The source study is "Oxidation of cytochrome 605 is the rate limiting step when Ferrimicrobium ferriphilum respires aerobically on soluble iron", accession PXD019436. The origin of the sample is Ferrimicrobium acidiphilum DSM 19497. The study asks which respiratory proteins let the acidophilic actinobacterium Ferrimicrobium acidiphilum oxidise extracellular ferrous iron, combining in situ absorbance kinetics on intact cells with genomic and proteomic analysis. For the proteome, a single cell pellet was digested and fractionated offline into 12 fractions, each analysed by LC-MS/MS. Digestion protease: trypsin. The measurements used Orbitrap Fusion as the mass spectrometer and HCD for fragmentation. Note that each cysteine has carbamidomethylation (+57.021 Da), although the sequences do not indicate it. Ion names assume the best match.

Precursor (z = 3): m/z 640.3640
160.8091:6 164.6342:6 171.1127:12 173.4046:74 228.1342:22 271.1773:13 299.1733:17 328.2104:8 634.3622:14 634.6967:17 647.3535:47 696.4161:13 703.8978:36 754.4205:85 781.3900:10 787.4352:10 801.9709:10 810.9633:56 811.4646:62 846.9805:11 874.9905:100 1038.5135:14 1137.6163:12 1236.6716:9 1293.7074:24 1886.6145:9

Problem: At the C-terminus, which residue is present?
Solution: Lysine (K)

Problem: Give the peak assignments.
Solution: 781.39 -> y_7+; 1137.62 -> y_10+; 1236.67 -> y_11+; 1293.71 -> y_12+; 647.35 -> y_12++; 703.90 -> y_13++; 754.42 -> y_14++; 810.96 -> y_15++; 874.99 -> y_17++; 171.11 -> b_2+; 228.13 -> b_3+; 299.17 -> b_4+; 271.18 -> a_4+; 634.36 -> p-H2O+++; 634.70 -> p-NH3+++; 811.46 -> y_15++ 13C

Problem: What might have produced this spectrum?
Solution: GIGALTIGVVTRPFGFEGK, 99%

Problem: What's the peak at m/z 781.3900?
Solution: Ion: y_7+. m/z: 781.3900. Corresponds to the last 7 residues (PFGFEGK), charge 1+.

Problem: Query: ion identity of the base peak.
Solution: Ion y_17++ is the peak at m/z 874.9905: the last 17 residues (GALTIGVVTRPFGFEGK), charge 2+.

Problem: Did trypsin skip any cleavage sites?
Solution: No site was missed.

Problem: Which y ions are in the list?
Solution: y7, y10, y11, y12, y13, y14, y15 and y17.